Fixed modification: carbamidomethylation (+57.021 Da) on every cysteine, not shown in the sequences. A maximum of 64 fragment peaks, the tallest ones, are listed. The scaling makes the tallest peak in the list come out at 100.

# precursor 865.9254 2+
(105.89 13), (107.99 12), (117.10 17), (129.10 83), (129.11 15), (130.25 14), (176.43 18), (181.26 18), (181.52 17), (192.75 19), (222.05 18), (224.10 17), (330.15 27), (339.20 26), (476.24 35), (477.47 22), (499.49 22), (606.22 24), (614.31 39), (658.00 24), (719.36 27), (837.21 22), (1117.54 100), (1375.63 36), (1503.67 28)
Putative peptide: KVEGEAPATETAAEEAK, 90%
PTMs: none
Molecular formula: C72H119N19O30
Explained intensity: 49%
Cleavages seen: 4 of 16
Protein: Large ribosomal subunit protein bL17 (rplQ, A0A1P8JJR3)
Protein's organism: Prevotella intermedia
Precursor neutral mass: 1729.836 Da
Residues the ladder does not order: K1-V2, E3-A6, P7-E10, T11-A13, E14-K17
Matched peaks:
129.10 → y1-H2O
339.20 → b3-H2O
476.24 → y4
614.31 → b6
719.36 → y7
1117.54 → y11
1503.67 → y15

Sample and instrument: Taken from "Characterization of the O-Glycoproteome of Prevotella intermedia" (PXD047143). The sample comes from Prevotella intermedia ATCC 25611 = DSM 20706. Recorded for this sample: strain: ATCC 25611. Proteolysis: trypsin. The instrument used was Orbitrap Fusion Lumos.